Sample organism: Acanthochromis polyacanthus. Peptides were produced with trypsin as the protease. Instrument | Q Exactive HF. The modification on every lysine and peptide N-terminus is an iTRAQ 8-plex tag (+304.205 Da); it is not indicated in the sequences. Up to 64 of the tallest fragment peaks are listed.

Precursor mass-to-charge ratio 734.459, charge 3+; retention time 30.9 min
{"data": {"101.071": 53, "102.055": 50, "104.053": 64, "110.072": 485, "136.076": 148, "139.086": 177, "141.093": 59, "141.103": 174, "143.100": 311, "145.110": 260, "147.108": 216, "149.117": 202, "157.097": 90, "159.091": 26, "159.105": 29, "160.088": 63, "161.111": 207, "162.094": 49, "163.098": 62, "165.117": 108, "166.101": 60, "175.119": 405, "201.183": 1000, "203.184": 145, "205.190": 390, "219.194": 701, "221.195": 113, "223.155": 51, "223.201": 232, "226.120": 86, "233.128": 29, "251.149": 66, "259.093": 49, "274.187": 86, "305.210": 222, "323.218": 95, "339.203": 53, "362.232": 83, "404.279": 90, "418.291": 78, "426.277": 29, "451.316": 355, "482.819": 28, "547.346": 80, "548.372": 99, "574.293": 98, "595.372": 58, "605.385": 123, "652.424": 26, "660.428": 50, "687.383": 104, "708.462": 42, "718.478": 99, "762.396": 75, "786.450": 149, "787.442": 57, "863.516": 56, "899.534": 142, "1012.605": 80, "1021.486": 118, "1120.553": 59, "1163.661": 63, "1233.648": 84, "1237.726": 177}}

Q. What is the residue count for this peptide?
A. Residue count: 15.

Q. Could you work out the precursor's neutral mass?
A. Multiplying (m/z − 1.00728) by 3 gives a neutral mass of 2200.355 Da.

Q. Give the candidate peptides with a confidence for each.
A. GGKLPQLIVLGNLDR (99%)

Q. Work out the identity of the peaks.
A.
175.12 → y1
574.29 → y5
687.38 → y6
786.45 → y7
899.53 → y8
1012.61 → y9
1237.73 → y11
362.23 → b1
426.28 → b3 2+
482.82 → b4 2+
595.37 → b6 2+
708.46 → b8 2+
101.07 → imm(Q)
305.21 → intact tag